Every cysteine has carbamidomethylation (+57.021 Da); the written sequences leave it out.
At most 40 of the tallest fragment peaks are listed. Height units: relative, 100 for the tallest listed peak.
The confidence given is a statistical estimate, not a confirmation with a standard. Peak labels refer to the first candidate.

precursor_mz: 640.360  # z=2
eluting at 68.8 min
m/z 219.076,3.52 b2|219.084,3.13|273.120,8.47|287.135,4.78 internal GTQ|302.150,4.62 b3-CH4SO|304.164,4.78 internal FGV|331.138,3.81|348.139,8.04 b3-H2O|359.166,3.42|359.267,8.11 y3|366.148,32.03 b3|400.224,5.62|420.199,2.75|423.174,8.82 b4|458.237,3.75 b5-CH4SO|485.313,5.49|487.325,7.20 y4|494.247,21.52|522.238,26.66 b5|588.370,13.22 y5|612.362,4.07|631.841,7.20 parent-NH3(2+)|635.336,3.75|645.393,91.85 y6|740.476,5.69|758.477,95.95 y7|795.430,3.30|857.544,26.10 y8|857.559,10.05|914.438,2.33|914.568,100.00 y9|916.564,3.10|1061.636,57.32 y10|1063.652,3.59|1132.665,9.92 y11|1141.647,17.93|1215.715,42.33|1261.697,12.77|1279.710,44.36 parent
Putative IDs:
* M[+15.9949]AFGVIGTQIVK, 0.99
Modifications: oxidation on M1
Elemental formula: C58H98N14O16S
Monoisotopic mass: 1278.7006 Da
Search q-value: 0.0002

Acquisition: The peptides result from digestion with trypsin. The instrument used was timsTOF HT.